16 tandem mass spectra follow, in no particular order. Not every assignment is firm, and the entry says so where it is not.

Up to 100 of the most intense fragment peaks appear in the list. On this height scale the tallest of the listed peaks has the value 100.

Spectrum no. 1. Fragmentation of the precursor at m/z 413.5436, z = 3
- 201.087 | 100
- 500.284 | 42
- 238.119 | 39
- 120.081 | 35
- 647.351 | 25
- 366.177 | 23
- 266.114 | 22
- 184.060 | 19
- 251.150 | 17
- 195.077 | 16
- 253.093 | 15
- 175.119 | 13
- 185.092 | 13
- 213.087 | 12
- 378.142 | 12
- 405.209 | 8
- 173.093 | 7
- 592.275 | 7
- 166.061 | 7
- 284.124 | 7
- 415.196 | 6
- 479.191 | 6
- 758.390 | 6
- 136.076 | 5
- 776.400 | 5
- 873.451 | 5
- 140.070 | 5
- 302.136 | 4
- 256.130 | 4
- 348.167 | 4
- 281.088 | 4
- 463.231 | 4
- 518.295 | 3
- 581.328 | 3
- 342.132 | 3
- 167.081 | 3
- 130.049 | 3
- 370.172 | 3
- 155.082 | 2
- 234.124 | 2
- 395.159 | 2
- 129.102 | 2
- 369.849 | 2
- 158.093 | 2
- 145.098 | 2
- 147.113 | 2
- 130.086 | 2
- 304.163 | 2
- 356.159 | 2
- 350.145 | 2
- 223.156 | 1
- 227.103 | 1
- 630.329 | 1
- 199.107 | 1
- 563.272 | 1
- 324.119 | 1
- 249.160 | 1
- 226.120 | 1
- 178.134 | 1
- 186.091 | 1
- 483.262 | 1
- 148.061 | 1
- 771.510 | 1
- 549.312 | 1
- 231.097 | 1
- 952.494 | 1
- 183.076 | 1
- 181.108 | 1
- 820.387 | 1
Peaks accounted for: 120.08 (imm F) | 158.09 (y1-17) | 175.12 (y1) | 223.16 (a2) | 251.15 (b2) | 304.16 (y2) | 324.12 (int. DPE-18) | 342.13 (int. DPE) | 348.17 (b3-18) | 350.15 (int. HDP) | 366.18 (b3) | 370.17 (b6^2+) | 463.23 (b4) | 479.19 (int. HDPE) | 483.26 (y4-17) | 500.28 (y4) | 563.27 (y9^2+) | 592.28 (b5) | 630.33 (y5-17) | 647.35 (y5) | 758.39 (y6-18) | 776.40 (y6) | 873.45 (y7)
Best match: IHDPEFLT[Dehydrated]ER
Conf.: 45%
Other possibilities: n/a

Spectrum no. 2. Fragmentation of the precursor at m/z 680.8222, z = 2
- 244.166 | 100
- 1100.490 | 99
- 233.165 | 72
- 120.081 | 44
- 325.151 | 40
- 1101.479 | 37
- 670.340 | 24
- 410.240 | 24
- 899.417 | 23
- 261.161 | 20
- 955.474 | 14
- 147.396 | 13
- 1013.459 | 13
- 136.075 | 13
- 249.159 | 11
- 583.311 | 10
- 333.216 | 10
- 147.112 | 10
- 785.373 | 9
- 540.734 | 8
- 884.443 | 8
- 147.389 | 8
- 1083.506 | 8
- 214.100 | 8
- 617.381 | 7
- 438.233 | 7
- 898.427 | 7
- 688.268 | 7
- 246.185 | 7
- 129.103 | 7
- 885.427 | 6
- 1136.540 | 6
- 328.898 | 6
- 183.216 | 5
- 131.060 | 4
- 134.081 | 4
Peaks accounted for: 120.08 (imm F) | 129.10 (y1-18) | 136.08 (imm Y) | 147.11 (y1) | 233.17 (a2) | 246.19 (y2) | 261.16 (b2) | 333.22 (y3) | 583.31 (y5) | 670.34 (y6) | 785.37 (y7) | 899.42 (y8) | 1013.46 (y9) | 1100.49 (y10)
Best match: LFSNNN[Deamidated]SSYSVK
Conf.: 90%
Other possibilities: LFSNN[Deamidated]NSSYSVK (5%)
The fragments leave the site open.

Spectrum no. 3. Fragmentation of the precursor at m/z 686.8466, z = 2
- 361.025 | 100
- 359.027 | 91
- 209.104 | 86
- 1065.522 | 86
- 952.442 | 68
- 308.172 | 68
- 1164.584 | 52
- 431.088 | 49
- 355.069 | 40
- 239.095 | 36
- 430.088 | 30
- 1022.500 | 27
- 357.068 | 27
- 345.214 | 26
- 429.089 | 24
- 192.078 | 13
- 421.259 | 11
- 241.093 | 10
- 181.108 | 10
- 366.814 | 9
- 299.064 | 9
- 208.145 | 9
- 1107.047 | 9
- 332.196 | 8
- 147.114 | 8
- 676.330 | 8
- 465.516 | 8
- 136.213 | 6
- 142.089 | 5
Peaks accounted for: 147.11 (y1) | 181.11 (a2) | 209.10 (b2) | 308.17 (b3) | 332.20 (y4) | 421.26 (b4) | 676.33 (y8) | 952.44 (y10) | 1065.52 (y11) | 1164.58 (y12)
Best match: AHVIFESEAGGGAK
Conf.: 90%
Other possibilities: n/a

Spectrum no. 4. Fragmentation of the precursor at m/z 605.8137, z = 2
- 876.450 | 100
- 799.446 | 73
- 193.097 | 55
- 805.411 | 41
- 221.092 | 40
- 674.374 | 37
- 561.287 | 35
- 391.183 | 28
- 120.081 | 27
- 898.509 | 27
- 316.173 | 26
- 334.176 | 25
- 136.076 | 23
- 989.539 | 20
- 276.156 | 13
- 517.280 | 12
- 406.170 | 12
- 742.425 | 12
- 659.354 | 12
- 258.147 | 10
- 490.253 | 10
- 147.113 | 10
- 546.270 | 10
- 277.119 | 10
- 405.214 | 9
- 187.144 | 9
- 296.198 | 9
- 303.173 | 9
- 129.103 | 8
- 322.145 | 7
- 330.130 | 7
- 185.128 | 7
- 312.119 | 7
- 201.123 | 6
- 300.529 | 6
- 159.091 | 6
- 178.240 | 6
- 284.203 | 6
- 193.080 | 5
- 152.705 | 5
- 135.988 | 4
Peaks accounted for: 129.10 (y1-18) | 136.08 (imm Y) | 147.11 (y1) | 185.13 (int. IA) | 193.10 (a2) | 221.09 (b2) | 258.15 (y2-18) | 276.16 (y2) | 334.18 (b3) | 391.18 (y3) | 405.21 (b4) | 490.25 (y4) | 561.29 (y5) | 674.37 (y6) | 805.41 (y7) | 876.45 (y8) | 989.54 (y9)
Best match: GYIAMLAVDEK via the M+1 peak
Conf.: 99%
Other possibilities: n/a

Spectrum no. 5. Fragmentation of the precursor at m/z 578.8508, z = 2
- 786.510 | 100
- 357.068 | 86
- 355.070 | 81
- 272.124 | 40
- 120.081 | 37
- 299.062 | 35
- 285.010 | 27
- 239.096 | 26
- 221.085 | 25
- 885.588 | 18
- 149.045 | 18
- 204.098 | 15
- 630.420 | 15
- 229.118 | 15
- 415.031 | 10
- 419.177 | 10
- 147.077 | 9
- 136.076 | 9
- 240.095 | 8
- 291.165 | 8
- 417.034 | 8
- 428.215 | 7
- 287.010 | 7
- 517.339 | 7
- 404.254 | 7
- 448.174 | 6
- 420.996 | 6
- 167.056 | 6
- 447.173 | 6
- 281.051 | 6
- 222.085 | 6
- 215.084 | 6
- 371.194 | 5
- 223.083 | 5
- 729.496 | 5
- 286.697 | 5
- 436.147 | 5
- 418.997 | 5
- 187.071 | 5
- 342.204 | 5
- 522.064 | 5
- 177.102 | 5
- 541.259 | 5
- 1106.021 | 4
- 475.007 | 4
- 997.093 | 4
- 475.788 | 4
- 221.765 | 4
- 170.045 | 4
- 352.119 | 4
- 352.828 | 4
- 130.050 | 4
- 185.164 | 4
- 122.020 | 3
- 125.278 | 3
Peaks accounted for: 272.12 (b2) | 291.17 (y3) | 371.19 (b3) | 404.25 (y4) | 428.22 (b4) | 517.34 (y5) | 630.42 (y6) | 729.50 (y7) | 786.51 (y8) | 885.59 (y9)
Best match: [Carbamyl]-DLVGVILLGSK
Conf.: 75%
Other possibilities: n/a

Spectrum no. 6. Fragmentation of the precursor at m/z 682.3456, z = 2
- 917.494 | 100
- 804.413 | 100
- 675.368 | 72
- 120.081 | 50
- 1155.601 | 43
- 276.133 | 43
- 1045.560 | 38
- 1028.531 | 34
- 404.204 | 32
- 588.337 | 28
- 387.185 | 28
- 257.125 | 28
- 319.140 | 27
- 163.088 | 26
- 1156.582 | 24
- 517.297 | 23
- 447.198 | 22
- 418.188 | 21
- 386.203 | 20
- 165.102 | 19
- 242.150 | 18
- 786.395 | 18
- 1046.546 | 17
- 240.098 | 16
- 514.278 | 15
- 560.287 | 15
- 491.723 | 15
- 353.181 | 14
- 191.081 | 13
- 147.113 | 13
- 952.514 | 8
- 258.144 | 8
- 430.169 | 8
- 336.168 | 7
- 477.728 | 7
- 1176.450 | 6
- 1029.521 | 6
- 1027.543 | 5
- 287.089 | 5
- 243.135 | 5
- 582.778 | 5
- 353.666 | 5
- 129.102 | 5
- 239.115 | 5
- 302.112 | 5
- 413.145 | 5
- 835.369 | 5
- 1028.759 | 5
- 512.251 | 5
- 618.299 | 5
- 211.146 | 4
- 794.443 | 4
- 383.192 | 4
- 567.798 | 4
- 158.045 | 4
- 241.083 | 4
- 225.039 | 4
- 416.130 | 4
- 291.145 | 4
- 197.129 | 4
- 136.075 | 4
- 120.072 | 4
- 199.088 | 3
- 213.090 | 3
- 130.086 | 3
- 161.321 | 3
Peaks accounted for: 120.08 (imm F) | 129.10 (y1-18) | 130.09 (y1-17) | 147.11 (y1) | 163.09 (a1) | 191.08 (b1) | 242.15 (int. QL) | 243.14 (int. LE) | 257.13 (int. QQ) | 258.14 (y2-18) | 291.15 (a2) | 302.11 (b2-17) | 319.14 (b2) | 386.20 (y3-18) | 387.19 (y3-17) | 430.17 (b3-17) | 447.20 (b3) | 514.28 (y9-18^2+) | 517.30 (y4) | 560.29 (b4) | 588.34 (y5) | 675.37 (y6) | 786.40 (y7-18) | 804.41 (y7) | 917.49 (y8) | 1027.54 (y9-18) | 1028.53 (y9-17) | 1045.56 (y9) | 1155.60 (y10-18) | 1156.58 (y10-17)
Best match: [Carbamyl]-FQQLESAIQEK
Conf.: 85%
Other possibilities: n/a

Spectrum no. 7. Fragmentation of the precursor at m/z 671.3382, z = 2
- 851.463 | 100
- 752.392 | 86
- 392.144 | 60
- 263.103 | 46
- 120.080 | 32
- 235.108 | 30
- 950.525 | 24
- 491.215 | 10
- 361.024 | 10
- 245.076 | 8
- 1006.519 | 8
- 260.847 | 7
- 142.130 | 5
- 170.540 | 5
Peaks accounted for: 120.08 (imm F) | 235.11 (a2) | 245.08 (int. DE) | 263.10 (b2) | 392.14 (b3) | 491.22 (b4) | 752.39 (y6) | 851.46 (y7) | 950.53 (y8)
Best match: FDEVVFDTNKK
Conf.: 90%
Other possibilities: n/a

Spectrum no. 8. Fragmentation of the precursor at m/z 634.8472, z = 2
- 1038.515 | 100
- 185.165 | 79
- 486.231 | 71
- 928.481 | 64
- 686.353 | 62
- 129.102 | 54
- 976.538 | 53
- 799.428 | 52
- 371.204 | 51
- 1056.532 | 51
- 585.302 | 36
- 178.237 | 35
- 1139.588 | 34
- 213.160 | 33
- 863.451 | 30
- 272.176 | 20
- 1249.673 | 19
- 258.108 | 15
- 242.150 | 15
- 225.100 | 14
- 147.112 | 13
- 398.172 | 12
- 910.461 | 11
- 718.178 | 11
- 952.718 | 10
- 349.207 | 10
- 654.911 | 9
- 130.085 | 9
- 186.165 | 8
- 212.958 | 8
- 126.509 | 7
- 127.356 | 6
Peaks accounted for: 129.10 (y1-18) | 130.09 (y1-17) | 147.11 (y1) | 185.17 (a2) | 213.16 (b2) | 225.10 (int. SH) | 242.15 (int. IQ) | 258.11 (int. QE) | 371.20 (y3) | 486.23 (y4) | 585.30 (y5) | 686.35 (y6) | 799.43 (y7) | 910.46 (y8-18) | 928.48 (y8) | 1038.52 (y9-18) | 1056.53 (y9)
Best match: VIQELTVN[Deamidated]SHK
Conf.: 99%
Other possibilities: n/a

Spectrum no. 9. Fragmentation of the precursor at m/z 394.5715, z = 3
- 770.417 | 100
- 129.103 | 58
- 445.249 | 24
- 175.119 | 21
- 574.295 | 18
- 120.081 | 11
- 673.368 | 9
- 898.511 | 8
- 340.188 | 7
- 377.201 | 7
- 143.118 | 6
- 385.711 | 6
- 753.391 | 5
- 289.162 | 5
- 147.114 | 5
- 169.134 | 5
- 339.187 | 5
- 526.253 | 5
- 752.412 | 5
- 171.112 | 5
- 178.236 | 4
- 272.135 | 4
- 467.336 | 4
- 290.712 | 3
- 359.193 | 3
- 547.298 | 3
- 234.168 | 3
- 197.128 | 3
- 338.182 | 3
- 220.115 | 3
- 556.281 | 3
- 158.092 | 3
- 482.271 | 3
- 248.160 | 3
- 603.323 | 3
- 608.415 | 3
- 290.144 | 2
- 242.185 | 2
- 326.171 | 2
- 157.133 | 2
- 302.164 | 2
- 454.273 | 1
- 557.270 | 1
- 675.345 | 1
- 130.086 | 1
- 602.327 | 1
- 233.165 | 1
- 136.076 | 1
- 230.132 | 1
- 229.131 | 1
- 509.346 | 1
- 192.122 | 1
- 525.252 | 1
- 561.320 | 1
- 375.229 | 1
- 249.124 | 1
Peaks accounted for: 143.12 (a2) | 158.09 (y1-17) | 169.13 (int. PV-28) | 171.11 (b2) | 175.12 (y1) | 197.13 (int. PV) | 242.19 (int. LK) | 272.14 (y2-17) | 289.16 (y2) | 326.17 (int. PVQ[Deamidated]) | 377.20 (y7-17^2+) | 385.71 (y7^2+) | 445.25 (y4) | 509.35 (b5) | 557.27 (y5-17) | 574.30 (y5) | 608.42 (b6) | 673.37 (y6) | 753.39 (y7-17) | 770.42 (y7) | 898.51 (y8)
Best match: LGLKPVQ[Deamidated]GVNR
Conf.: 98%
Other possibilities: n/a

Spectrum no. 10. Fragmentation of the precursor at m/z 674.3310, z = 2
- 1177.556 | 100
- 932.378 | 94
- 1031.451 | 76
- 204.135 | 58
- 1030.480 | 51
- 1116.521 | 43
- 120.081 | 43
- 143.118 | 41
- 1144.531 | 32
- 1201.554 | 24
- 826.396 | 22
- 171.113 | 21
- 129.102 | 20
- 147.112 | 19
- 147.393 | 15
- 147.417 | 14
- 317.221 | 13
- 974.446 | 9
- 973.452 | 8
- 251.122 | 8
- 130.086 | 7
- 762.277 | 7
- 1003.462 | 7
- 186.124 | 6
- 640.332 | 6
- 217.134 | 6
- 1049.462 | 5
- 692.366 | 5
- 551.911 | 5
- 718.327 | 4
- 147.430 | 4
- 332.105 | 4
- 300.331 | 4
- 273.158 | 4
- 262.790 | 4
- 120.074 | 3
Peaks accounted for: 120.08 (imm F) | 129.10 (y1-18) | 130.09 (y1-17) | 143.12 (a2) | 147.11 (y1) | 171.11 (b2) | 186.12 (y2-18) | 204.14 (y2) | 317.22 (y3) | 640.33 (y6) | 826.40 (y8) | 932.38 (b9) | 973.45 (y9) | 1030.48 (y10) | 1031.45 (b10) | 1144.53 (b11) | 1177.56 (y11) | 1201.55 (b12)
Best match: GIFGFGESDVIGK + a sodium ion in place of a proton (+21.982 Da) (site open)
Conf.: 90%
Other possibilities: n/a

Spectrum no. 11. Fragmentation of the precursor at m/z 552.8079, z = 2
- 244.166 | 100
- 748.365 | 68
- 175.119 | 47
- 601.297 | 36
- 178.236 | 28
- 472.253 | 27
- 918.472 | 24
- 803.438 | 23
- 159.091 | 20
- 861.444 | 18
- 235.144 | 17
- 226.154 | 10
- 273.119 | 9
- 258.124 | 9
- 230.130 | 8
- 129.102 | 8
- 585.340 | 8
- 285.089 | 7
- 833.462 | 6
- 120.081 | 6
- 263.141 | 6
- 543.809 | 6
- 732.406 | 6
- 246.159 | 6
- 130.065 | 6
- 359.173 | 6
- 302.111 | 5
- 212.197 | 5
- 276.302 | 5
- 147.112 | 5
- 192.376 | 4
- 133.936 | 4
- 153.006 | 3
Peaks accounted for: 120.08 (imm F) | 129.10 (y1-18) | 147.11 (y1) | 226.15 (y2-18) | 244.17 (y2) | 258.12 (b2-18) | 359.17 (b3-18) | 472.25 (b4-18) | 543.81 (parent-18^2+) | 601.30 (b5) | 748.37 (b6) | 861.44 (b7)
Best match: QFTIE[Dehydrated]FIPK
Conf.: 25%
Other possibilities: QFT[Dehydrated]IEFIPK (25%)
The fragments leave the site open.

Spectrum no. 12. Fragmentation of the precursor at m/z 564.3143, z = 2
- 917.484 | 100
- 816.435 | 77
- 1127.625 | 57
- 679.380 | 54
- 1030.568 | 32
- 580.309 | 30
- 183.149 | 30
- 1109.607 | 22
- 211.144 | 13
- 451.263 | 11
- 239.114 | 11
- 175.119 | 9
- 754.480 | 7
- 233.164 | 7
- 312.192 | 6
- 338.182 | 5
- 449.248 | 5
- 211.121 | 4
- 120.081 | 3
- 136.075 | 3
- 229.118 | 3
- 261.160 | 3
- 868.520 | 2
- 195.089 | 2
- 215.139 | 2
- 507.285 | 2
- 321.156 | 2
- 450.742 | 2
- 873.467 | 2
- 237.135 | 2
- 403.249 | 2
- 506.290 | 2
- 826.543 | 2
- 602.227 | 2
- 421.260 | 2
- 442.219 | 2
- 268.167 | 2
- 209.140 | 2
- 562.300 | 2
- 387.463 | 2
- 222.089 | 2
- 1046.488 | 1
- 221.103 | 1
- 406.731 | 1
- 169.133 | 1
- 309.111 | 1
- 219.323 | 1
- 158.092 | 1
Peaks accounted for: 136.08 (imm Y) | 158.09 (y1-17) | 175.12 (y1) | 183.15 (a2) | 209.14 (int. HV-28) | 211.12 (int. TH-28) | 211.14 (b2) | 215.14 (int. LT) | 221.10 (int. TH-18) | 229.12 (int. VE) | 237.14 (int. HV) | 239.11 (int. TH) | 312.19 (b3) | 321.16 (y2-17) | 338.18 (y2) | 449.25 (b4) | 451.26 (y3) | 562.30 (y4-18) | 580.31 (y4) | 679.38 (y5) | 816.44 (y6) | 917.48 (y7) | 1030.57 (y8) | 1127.63 (parent)
Best match: PLTHVELYR
Conf.: 99%
Other possibilities: n/a

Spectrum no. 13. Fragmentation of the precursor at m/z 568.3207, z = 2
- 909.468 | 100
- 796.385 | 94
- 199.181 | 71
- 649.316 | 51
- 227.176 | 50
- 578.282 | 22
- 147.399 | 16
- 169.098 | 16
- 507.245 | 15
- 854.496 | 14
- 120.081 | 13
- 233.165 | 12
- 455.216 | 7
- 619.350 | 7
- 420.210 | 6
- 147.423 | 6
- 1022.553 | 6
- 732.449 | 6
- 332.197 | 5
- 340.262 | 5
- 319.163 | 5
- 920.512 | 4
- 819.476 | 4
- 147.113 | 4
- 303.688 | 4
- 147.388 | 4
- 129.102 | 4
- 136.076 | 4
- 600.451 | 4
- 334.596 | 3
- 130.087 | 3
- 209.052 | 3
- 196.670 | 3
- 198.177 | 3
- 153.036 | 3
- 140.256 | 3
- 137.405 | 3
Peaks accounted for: 120.08 (imm F) | 129.10 (y1-18) | 130.09 (y1-17) | 147.11 (y1) | 199.18 (a2) | 227.18 (b2) | 319.16 (y3) | 332.20 (int. LFA) | 340.26 (b3) | 420.21 (y4) | 507.25 (y5) | 578.28 (y6) | 649.32 (y7) | 796.39 (y8) | 909.47 (y9) | 1022.55 (y10)
Best match: LLLFAASTGDK
Conf.: 99%
Other possibilities: n/a

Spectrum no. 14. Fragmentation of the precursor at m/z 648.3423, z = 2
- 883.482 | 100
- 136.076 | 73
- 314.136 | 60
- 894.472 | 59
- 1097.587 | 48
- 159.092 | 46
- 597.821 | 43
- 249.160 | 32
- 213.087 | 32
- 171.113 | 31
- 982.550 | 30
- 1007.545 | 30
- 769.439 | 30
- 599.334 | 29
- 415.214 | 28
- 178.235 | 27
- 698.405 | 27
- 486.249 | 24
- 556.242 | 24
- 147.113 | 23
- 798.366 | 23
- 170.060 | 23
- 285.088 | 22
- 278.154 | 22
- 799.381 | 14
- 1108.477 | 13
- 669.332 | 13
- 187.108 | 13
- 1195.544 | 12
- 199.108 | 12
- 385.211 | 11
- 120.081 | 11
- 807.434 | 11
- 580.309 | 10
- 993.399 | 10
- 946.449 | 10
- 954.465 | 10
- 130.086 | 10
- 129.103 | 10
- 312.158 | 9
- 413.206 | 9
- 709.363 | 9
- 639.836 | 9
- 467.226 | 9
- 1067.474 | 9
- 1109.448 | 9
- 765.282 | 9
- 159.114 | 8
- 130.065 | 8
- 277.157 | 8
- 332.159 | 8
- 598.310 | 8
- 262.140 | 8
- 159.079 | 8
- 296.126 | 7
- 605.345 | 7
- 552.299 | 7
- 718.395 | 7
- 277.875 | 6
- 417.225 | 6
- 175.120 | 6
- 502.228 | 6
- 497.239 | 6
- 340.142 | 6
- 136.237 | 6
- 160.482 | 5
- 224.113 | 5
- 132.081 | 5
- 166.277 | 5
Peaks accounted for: 129.10 (y1-18) | 130.09 (y1-17) | 147.11 (y1) | 171.11 (a2) | 199.11 (b2) | 213.09 (int. PD) | 278.15 (y2) | 296.13 (b3-18) | 312.16 (int. PDV) | 314.14 (b3) | 340.14 (int. AHM) | 385.21 (a4) | 413.21 (b4) | 415.21 (y3) | 486.25 (y4) | 497.24 (int. PDVNA) | 597.82 (y11^2+) | 599.33 (y5) | 639.84 (parent-17^2+) | 698.41 (y6) | 769.44 (y7) | 883.48 (y8) | 982.55 (y9) | 1097.59 (y10)
Best match: TPDVNAVLAHMK
Conf.: 99%
Other possibilities: n/a

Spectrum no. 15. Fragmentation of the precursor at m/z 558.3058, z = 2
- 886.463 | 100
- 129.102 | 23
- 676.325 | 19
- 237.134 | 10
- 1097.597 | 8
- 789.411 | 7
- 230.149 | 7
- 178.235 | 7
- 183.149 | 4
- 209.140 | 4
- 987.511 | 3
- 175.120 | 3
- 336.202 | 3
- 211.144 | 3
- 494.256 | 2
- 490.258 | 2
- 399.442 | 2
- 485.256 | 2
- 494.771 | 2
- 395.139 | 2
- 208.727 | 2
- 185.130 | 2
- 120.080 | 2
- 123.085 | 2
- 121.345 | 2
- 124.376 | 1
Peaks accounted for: 175.12 (y1) | 183.15 (int. PL-28) | 211.14 (int. PL) | 230.15 (b2) | 485.26 (y9-18^2+) | 490.26 (y4) | 494.26 (y9^2+) | 676.33 (y6) | 789.41 (y7) | 886.46 (y8) | 987.51 (y9)
Best match: KTPLGESIDR
Conf.: 99%
Other possibilities: n/a

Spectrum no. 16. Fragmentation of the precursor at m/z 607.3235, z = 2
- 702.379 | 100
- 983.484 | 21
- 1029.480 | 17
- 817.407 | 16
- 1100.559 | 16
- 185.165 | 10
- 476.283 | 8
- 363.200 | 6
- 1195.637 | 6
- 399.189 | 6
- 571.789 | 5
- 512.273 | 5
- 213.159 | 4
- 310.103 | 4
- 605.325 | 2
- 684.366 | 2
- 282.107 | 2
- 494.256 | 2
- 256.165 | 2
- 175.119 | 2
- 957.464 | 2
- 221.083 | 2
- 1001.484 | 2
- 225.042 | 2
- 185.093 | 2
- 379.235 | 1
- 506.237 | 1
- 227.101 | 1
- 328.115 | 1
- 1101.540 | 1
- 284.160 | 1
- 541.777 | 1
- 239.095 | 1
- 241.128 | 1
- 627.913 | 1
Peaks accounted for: 175.12 (y1) | 185.09 (int. T[Dehydrated]T) | 185.17 (a2) | 213.16 (b2) | 227.10 (int. PE) | 284.16 (int. VT[Dehydrated]T) | 363.20 (y3) | 379.24 (b4-18) | 399.19 (int. VT[Dehydrated]TD) | 476.28 (y4) | 494.26 (b5-18) | 512.27 (b5) | 541.78 (y10-18^2+) | 605.33 (y5) | 684.37 (y6-18) | 702.38 (y6) | 817.41 (y7) | 983.48 (y9-18) | 1001.48 (y9) | 1100.56 (y10)
Best match: LVT[Dehydrated]TDPEISTR
Conf.: 45%
Other possibilities: LVTT[Dehydrated]DPEISTR (45%)
The fragments leave the site open.

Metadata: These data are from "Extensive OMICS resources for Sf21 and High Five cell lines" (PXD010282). The study's record names Spodoptera frugiperda and Trichoplusia ni. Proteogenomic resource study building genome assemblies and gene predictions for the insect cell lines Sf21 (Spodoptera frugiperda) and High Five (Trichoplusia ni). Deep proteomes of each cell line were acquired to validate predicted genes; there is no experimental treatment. Cleaved with trypsin. Note that fragments of known charge are reported as if singly charged.